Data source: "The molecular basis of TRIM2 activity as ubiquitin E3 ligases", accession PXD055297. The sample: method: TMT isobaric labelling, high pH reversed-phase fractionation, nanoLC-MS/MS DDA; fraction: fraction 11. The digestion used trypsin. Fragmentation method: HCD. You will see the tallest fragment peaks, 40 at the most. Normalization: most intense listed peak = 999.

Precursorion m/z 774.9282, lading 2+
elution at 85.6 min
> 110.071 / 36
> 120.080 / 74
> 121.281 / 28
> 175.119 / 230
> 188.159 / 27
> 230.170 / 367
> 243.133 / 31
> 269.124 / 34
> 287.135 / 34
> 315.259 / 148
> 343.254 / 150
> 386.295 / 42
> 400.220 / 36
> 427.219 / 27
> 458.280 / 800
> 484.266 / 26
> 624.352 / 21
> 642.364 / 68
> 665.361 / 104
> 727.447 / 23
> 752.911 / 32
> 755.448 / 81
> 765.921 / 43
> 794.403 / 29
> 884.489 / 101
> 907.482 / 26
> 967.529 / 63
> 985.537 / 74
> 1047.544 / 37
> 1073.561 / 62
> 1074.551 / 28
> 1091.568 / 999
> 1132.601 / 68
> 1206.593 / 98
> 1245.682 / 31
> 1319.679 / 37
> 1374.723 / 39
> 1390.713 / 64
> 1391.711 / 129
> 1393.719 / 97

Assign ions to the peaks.
120.080 → immonium F
175.119 → y1
230.170 → whole tag
243.133 → internal LE
287.135 → y2-NH3
315.259 → a1
343.254 → b1
400.220 → y3-NH3
427.219 → internal PSLE
458.280 → b2
624.352 → b4-H2O
642.364 → b4
665.361 → y5
727.447 → a5
755.448 → b5
765.921 → precursor-H2O(2+)
794.403 → y6
884.489 → b6
907.482 → y7
967.529 → b7-H2O
985.537 → b7
1073.561 → y9-H2O
1074.551 → y9-NH3
1091.568 → y9
1132.601 → b8
1206.593 → y10
1245.682 → b9
1374.723 → b10

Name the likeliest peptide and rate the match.
[TMT6plex]-IDPSLETFLER (99%)

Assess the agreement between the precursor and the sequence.
The calculated value is m/z 774.9272, and the resulting error is +1.3 ppm.

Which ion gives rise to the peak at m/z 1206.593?
mz=1206.593; ion=y10; description=the last 10 residues (DPSLETFLER), charge 1+